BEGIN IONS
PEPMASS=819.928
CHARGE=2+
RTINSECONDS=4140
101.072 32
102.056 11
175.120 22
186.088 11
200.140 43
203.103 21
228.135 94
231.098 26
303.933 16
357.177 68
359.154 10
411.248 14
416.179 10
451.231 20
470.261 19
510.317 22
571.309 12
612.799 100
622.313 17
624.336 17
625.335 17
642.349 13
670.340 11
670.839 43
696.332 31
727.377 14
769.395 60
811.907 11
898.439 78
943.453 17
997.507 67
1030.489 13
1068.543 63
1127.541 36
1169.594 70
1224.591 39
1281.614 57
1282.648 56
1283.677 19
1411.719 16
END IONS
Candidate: NLELTAVEGSDVHVR (firm)
Modifications: none; Explained intensity: 52%; From protein: Enoyl-[acyl-carrier-protein] reductase, mitochondrial (Mecr, Q9DCS3); Residues: 62-76; Organism: Mus musculus; Precursor neutral mass: 1637.841 Da
Identified fragments:
y1: 175.12
y3: 411.25
y4: 510.32
y7: 769.40
y8: 898.44
y9: 997.51
y10: 1068.54
y11: 1169.59
y13: 1411.72
b2: 228.14
b3: 357.18
b4: 470.26
b5: 571.31
b6: 642.35
b6-H2O: 624.34
a2: 200.14
immonium E: 102.06
Likely interfering peptide: TEQGPPSSEYIFER (2+, m/z 820.39): b2 231.10, b3 359.15, b4 416.18, y3 451.23, y5 727.38, y7 943.45, y8 1030.49, y9 1127.54, y10 1224.59, y11 1281.61

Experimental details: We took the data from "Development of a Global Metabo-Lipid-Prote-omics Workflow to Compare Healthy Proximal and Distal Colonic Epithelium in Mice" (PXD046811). Organism(s): Mus musculus. The sample: genotype: wild type; health: healthy. The peptides come from proteins digested with trypsin. Precursors were fragmented using HCD; instrument: Q Exactive HF-X.